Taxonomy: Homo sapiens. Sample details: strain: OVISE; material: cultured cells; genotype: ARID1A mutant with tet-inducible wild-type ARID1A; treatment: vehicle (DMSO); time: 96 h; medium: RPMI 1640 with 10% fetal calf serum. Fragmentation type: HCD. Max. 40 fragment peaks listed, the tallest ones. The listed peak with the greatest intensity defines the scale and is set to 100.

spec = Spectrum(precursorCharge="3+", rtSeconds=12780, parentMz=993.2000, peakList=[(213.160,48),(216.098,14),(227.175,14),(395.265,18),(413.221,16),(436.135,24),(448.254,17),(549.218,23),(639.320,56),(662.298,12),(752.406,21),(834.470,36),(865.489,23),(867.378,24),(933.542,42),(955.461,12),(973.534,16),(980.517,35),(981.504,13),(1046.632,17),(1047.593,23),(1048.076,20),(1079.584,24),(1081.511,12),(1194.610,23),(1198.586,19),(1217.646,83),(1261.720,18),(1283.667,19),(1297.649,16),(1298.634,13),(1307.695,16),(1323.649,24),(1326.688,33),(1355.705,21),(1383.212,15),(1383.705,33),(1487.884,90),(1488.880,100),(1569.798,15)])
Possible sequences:
#1 IVISMPQDFRPVSSIIDVDILPETHR (prob. 90%)
Precursor mass error: +1.3 ppm
Intensity explained: 40%
Source protein: Partitioning defective 6 homolog beta (PARD6B, Q9BYG5)
Protein positions: 131-156
Organism: Homo sapiens
Peak labels:
ion	m/z
b2+	213.160
b4-H2O+	395.265
y3+	413.221
y5+	639.320
y6+	752.406
y7+	865.489
y8+	980.517
y9+	1079.584
y10+	1194.610
y21++	1217.646
y11+	1307.695
y23++	1326.688
y24++	1383.212
y24++ isotope	1383.705